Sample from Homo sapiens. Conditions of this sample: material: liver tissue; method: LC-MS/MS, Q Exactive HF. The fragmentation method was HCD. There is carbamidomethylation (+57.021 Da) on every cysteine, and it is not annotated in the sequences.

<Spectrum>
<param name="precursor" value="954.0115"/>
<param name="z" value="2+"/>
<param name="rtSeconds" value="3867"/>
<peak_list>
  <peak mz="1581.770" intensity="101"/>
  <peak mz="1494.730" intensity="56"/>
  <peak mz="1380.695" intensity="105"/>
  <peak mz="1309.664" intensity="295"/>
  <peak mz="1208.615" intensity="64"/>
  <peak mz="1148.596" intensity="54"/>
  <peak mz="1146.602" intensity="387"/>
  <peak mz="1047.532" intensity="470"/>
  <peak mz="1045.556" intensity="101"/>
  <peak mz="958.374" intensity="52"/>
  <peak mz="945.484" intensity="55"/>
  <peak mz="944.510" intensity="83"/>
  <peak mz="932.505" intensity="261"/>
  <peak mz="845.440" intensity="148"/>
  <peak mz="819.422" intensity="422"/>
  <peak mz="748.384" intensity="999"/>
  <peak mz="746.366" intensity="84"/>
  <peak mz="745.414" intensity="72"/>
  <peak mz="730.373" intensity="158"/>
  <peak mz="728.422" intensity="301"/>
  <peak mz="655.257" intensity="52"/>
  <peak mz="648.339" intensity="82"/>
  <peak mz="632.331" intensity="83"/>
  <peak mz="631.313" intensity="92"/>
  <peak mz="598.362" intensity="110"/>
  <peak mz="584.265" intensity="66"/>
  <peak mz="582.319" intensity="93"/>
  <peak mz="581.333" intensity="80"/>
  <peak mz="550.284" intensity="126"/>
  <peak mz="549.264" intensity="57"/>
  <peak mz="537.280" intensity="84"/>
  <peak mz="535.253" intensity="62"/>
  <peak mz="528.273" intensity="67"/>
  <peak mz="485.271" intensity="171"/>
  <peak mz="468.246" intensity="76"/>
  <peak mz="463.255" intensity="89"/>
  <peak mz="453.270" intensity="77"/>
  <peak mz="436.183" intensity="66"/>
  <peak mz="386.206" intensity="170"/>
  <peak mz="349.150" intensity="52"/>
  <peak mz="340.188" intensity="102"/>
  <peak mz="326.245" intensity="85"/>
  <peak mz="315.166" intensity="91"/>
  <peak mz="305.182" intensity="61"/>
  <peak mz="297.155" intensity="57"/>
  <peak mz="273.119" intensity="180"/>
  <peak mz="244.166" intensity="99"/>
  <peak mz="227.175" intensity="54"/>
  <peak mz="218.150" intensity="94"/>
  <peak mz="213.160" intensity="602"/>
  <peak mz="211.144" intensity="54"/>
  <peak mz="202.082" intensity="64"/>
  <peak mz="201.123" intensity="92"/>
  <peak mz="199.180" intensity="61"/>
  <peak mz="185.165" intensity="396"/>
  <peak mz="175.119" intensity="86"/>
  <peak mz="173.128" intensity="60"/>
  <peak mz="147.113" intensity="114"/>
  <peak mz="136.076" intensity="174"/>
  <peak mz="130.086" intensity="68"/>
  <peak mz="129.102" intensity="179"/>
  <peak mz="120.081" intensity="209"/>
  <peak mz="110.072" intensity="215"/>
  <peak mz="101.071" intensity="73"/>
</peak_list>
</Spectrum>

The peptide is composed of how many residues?
Number of residues: 19.

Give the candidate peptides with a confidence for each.
IVISNAYVDLAPTSGTSAK (confident, 99%)

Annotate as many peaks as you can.
129.102 is y1-H2O | 130.086 is y1-NH3 | 136.076 is immonium Y | 147.113 is y1 | 185.165 is a2 | 201.123 is y2-NH3 | 202.082 is int. SN | 213.160 is b2 | 218.150 is y2 | 273.119 is int. SNA | 297.155 is int. ISN-H2O | 305.182 is y3 | 315.166 is int. ISN | 326.245 is b3 | 349.150 is int. NAY | 386.206 is int. ISNA | 436.183 is int. SNAY | 463.255 is y5 | 550.284 is y6 | 581.333 is b6-NH3 | 598.362 is b6 | 730.373 is y8-H2O | 748.384 is y8 | 819.422 is y9 | 932.505 is y10 | 1047.532 is y11 | 1146.602 is y12 | 1309.664 is y13 | 1380.695 is y14 | 1581.770 is y16